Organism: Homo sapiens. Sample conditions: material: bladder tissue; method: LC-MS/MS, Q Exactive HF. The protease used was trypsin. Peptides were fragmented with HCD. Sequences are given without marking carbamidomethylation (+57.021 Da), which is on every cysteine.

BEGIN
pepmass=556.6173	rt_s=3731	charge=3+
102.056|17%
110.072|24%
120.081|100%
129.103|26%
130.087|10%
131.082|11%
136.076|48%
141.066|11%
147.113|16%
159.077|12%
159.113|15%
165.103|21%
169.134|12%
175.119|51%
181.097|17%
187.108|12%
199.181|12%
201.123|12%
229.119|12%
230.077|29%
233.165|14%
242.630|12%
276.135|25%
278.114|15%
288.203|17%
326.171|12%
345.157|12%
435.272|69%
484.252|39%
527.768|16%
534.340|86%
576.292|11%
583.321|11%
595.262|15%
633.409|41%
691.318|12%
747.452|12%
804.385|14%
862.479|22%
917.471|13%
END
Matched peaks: {"175.12": "y1 +R", "288.20": "y2 +I", "435.27": "y3 +F", "534.34": "y4 +V", "633.41": "y5 +V", "747.45": "y6 +N", "862.48": "y7 +N[Deamidated]", "276.14": "b2 +FQ", "345.16": "b3-H2O", "159.11": "internal SV-CO", "187.11": "internal SV", "201.12": "internal VE-CO", "229.12": "internal VE", "230.08": "internal N[Deamidated]N", "102.06": "immonium E", "120.08": "immonium F"}
Peptide call: FQSVESGAN[Deamidated]NVVFIR
Confidence in the match: probable
Other possibilities: FQSVESGANN[Deamidated]VVFIR [unlikely]
Too few site-determining ions to place the modification firmly.
Modifications: deamidation on N9
Mass error: -0.8 ppm
Intensity explained: 57%
Cleavages seen: 8 of 14
From protein: THUMP domain-containing protein 1 (THUMPD1, Q9NXG2)
Position in protein: 117-131
Protein's organism: Homo sapiens
Order not fixed by the main ion series: F1-Q2, S3-A8